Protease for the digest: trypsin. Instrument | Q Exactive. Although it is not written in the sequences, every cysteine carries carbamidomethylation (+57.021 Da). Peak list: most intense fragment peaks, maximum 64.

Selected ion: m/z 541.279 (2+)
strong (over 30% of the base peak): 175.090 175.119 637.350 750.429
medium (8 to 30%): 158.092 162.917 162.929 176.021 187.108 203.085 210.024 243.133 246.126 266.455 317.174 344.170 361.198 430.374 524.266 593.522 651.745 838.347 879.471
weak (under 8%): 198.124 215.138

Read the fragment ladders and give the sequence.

The precursor m/z of 541.279 at charge 2+ translates to a neutral mass of 1080.543 Da.

y series, C-terminal residue first, counted from water plus a proton (19.018):
y1 175.119: +156.101 = R
y2 361.198: +186.079 = W
y3 524.266: +163.068 = Y
y4 637.350: +113.084 = L/I
y5 750.429: +113.079 = L/I
y6 879.471: +129.042 = E
What is left from the last y ion to MH+: 202.08 = tentatively A + M, or T + T, order unknown

Result: [202.08]ELLYWR, incomplete where a mass is shown. L = Leu or Ile.

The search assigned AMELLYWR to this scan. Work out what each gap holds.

- AM: calculated 202.078, observed 202.08
Total: 1080.543 Da calculated, 1080.543 Da from the precursor.

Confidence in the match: 99%
Identified fragments: y1+ 175.119 | y2+ 361.198 | y3+ 524.266 | y4+ 637.350 | y5+ 750.429 | y6+ 879.471 | b2+ 203.085 | y1-NH3+ 158.092 | y2-NH3+ 344.170 | a2+ 175.090 | internal EL-CO 215.138 | internal EL 243.133